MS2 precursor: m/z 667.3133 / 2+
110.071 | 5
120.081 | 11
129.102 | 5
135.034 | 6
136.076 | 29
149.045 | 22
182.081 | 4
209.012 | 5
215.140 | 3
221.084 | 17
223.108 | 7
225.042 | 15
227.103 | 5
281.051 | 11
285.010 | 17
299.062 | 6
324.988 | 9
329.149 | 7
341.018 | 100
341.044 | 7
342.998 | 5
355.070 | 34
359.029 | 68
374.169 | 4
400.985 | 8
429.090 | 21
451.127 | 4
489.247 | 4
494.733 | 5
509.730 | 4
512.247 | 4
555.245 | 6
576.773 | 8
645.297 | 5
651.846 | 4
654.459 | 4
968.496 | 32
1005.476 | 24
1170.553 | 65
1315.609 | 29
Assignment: YSDRTRPEFY (very strong)
Mods: none | Theoretical neutral mass: 1332.6099 Da | Precursor error: +1.6 ppm | Intensity explained: 32% | Bonds covered: 5 of 9 | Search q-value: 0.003 | Protein's organism: Homo sapiens | Measured neutral mass: 1332.612 Da | Residues the ladder does not order: S2-D3, R4-R6, P7-E8
Explained peaks:
1170.55  y9
968.50  y7
136.08  Y immonium
1005.48  b8
120.08  F immonium
576.77  b9++
223.11  a2
329.15  y2
555.25  y4
494.73  b8-NH3++
182.08  y1
374.17  internal PEF

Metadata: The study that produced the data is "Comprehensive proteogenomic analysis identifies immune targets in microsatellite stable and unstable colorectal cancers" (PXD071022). Sample species: Homo sapiens. Sample conditions: material: primary tumor tissue (large intestine); clinical group: mucinous adenocarcinoma; extract: HLA class I peptides (W6/32 immunoprecipitation). Prep note: protease digestion skipped. Mass spectrometer used: Orbitrap Ascend.